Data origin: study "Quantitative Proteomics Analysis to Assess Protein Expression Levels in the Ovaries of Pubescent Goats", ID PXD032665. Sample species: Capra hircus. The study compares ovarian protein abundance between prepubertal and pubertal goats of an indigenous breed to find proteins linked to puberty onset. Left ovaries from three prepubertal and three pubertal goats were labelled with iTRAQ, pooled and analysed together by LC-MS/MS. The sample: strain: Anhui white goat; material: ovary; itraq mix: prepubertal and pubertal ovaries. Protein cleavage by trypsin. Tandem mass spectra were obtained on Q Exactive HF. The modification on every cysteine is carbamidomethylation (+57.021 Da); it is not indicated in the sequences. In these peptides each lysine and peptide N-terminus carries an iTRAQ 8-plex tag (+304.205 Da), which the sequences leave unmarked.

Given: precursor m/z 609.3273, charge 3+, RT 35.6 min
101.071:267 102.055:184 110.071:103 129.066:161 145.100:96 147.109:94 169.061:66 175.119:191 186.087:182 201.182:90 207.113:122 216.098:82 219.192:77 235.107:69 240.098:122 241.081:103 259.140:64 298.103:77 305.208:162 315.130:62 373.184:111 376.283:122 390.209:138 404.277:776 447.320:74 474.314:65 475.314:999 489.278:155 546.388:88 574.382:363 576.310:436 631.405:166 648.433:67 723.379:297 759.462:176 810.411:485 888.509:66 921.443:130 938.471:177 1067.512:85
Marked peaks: 175.119 y1; 390.209 y3; 489.278 y4; 576.310 y5; 723.379 y6; 810.411 y7; 938.471 y8; 1067.512 y9; 404.277 b1; 475.314 b2; 574.382 b3; 631.405 b4; 759.462 b5; 888.509 b6; 259.140 y2-NH3; 373.184 y3-NH3; 921.443 y8-NH3; 376.283 a1; 447.320 a2; 546.388 a3; 186.087 internal GQ; 207.113 internal SF-CO; 216.098 internal QS; 235.107 internal SF; 315.130 internal GQE; 101.071 imm Q; 102.055 imm E
Shortlist:
1. VAVGQEQSFSVNTR	0.99
Modified residues: only the fixed ones
Precursor mass error: -2.0 ppm
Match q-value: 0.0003
Measured neutral mass: 1824.960 Da